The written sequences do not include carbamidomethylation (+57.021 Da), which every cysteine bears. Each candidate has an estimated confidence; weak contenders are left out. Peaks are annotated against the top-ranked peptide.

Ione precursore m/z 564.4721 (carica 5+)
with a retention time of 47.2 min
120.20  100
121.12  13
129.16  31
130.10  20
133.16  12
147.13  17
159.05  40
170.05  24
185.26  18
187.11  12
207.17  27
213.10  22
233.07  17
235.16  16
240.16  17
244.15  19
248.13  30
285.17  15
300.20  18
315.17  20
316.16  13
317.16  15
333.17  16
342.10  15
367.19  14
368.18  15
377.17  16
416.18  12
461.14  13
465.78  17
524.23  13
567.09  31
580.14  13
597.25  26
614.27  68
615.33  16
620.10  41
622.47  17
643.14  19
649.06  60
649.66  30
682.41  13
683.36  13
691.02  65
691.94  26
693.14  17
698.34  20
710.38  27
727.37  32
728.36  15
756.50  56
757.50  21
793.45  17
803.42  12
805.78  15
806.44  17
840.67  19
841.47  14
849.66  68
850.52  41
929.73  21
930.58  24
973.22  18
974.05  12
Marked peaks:
- y1, 147.13
- y6, 793.45
- y7, 930.58
- y7²⁺, 465.78
- y10²⁺, 622.47
- y11²⁺, 691.02
- y11³⁺, 461.14
- y12²⁺, 756.50
- y13²⁺, 805.78
- y14²⁺, 849.66
- y14³⁺, 567.09
- y15²⁺, 929.73
- y15³⁺, 620.10
- y16²⁺, 973.22
- y16³⁺, 649.06
- b2, 315.17
- b5, 614.27
- b6, 727.37
- y1-H2O, 129.16
- b5-NH3, 597.25
- b6-NH3, 710.38
- imm. F, 120.20
- imm. W, 159.05
- b5 isotope, 615.33
- b6 isotope, 728.36
Matches:
* WQQGNIFSCSVMHEALHNRFTQK [98%]
Precursor mass error: +0.5 ppm
Share of listed intensity explained: 55%
Bond coverage: 13 of 22
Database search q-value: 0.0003
Organism: Homo sapiens
Neutral mass: 2817.324 Da
Order not fixed by the main ion series: W1-Q2, Q3-N5, E14-L16, N18-Q22

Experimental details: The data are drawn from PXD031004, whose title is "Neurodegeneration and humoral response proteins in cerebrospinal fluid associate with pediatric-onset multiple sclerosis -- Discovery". The sample was obtained from Homo sapiens. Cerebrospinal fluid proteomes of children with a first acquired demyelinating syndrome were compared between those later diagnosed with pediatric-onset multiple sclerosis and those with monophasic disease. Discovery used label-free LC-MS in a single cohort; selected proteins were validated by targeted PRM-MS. Sample conditions: material: cerebrospinal fluid; time: first demyelinating attack. Digest: trypsin. The data come from Orbitrap Fusion. Fragment m/z values are accurate only to about 0.5.